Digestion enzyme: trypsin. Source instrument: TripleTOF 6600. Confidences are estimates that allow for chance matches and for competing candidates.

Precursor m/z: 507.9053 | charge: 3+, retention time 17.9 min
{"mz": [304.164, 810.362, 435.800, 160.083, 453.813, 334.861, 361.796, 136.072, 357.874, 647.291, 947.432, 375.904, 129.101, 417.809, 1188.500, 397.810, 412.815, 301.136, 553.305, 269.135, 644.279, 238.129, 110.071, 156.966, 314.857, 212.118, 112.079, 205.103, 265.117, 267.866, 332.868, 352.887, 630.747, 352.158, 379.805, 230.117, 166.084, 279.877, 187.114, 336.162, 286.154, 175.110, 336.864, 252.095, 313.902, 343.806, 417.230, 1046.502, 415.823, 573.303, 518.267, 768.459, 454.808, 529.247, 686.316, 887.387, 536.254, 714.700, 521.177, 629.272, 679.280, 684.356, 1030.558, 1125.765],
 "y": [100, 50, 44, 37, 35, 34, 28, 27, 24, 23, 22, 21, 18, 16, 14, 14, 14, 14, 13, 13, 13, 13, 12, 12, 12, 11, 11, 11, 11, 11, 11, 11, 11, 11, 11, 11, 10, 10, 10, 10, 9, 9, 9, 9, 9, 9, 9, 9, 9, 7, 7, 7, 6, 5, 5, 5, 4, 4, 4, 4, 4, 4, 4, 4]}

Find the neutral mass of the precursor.
The neutral mass is 1520.694 Da, from (m/z − 1.00728) × 3.

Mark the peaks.
110.071 -> immonium H, 205.103 -> a2, 286.154 -> y2-H2O, 304.164 -> y2, 518.267 -> y4, 529.247 -> VHYE internal, 647.291 -> y5, 810.362 -> y6, 947.432 -> y7, 1046.502 -> y8

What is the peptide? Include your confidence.
MTKDVHYEVDER
Probability: 99%

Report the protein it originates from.
Protein translocase subunit SecA 1 (secA1, Q8NSB6), residues 244 to 255.